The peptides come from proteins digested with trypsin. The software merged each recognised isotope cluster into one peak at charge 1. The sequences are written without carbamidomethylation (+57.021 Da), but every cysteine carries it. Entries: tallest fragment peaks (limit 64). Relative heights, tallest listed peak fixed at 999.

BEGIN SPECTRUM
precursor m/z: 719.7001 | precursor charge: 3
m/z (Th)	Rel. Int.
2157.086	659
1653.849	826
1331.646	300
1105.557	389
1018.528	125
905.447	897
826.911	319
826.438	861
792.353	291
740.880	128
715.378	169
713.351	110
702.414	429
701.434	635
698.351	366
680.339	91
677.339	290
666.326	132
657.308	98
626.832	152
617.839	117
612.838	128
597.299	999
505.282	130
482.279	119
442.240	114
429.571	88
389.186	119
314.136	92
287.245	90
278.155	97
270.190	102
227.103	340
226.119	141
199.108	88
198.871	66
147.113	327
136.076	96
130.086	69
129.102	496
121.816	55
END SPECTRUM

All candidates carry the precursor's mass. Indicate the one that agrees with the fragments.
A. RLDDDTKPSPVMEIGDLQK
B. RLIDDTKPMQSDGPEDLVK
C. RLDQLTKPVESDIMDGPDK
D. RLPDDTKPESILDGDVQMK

Pick D, RLPDDTKPESILDGDVQMK.

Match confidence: firm, 99%
Annotation: y1 at 147.113 | y2 at 278.155 | y4 at 505.282 | y6 at 677.339 | y7 at 792.353 | y8 at 905.447 | y9 at 1018.528 | y10 at 1105.557 | y12 at 1331.646 | y12^2 at 666.326 | b2 at 270.190 | b4 at 482.279 | b5 at 597.299 | b6 at 698.351 | b7 at 826.438 | b11^2 at 626.832 | b13^2 at 740.880 | b15^2 at 826.911 | y1-H2O at 129.102 | y1-NH3 at 130.086 | y3-NH3 at 389.186 | b6-H2O at 680.339 | parent at 2157.086 | internal-PE-CO at 199.108 | internal-PE at 227.103 | internal-PES at 314.136